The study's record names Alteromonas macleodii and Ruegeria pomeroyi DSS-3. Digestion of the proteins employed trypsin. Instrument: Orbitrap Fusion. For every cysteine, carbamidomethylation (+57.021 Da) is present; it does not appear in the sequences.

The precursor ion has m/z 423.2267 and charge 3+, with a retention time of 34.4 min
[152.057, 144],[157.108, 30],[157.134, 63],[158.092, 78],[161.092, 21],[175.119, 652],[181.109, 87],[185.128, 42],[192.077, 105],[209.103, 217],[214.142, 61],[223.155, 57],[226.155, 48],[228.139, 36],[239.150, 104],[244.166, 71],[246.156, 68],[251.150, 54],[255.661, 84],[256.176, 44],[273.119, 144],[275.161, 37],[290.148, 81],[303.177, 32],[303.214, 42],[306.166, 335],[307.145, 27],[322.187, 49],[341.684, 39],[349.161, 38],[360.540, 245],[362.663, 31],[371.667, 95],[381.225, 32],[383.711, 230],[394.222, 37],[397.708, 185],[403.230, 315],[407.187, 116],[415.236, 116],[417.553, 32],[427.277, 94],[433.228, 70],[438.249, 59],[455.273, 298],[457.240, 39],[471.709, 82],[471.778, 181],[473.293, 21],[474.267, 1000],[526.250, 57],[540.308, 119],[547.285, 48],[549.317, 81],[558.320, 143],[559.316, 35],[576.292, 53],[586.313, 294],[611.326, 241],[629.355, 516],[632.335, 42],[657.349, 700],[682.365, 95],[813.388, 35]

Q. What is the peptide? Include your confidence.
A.
#1 VRQAMAHAIDR, firm, 99%

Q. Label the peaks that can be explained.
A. 175.119 is y(1), 290.148 is y(2), 403.230 is y(3), 474.267 is y(4), 611.326 is y(5), 306.166 is y(5)²⁺, 682.365 is y(6), 341.684 is y(6)²⁺, 256.176 is b(2), 455.273 is b(4), 228.139 is b(4)²⁺, 586.313 is b(5), 657.349 is b(6), 397.708 is b(7)²⁺, 433.228 is b(8)²⁺, 547.285 is b(10)²⁺, 157.108 is y(1)-H2O, 158.092 is y(1)-NH3, 273.119 is y(2)-NH3, 457.240 is y(4)-NH3, 576.292 is y(10)-NH3²⁺, 239.150 is b(2)-NH3, 438.249 is b(4)-NH3, 427.277 is a(4), 558.320 is a(5), 629.355 is a(6), 417.553 is prec-NH3³⁺, 157.134 is int AI-CO, 181.109 is int AH-CO, 185.128 is int AI, 209.103 is int AH, 322.187 is int HAI